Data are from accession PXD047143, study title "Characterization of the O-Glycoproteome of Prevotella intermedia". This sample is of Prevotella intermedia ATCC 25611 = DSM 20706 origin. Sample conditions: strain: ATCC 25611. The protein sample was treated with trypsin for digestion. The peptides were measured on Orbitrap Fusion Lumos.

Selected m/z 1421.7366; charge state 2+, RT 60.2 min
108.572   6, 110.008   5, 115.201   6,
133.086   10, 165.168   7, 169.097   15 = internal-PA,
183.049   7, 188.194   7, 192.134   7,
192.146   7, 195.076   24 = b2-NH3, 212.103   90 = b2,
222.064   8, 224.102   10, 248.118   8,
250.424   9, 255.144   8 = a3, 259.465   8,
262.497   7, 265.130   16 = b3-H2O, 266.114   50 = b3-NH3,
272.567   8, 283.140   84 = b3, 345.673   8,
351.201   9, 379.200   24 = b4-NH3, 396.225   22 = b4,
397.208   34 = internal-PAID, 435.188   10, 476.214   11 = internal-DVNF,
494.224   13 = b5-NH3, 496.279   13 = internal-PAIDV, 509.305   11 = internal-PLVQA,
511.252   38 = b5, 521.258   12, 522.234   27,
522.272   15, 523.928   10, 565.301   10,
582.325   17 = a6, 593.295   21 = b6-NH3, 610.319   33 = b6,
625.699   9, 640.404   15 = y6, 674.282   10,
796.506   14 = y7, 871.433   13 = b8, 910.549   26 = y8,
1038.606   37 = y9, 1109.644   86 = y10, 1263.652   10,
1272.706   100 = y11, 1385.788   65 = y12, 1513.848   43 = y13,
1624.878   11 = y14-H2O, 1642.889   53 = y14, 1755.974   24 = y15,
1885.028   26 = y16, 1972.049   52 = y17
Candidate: NPAIDVNFSELEQLYAQNRPLVQAL
Match confidence: 99%
Modified residues: none; Molecular formula: C127H200N34O40; Error: -2.6 ppm; Backbone bonds with an ion: 17 of 24; Observed mass: 2841.459 Da; Specificity: one end was not made by the enzyme; Residues whose order the peaks leave open: N1-P2, N7-F8, P20-L25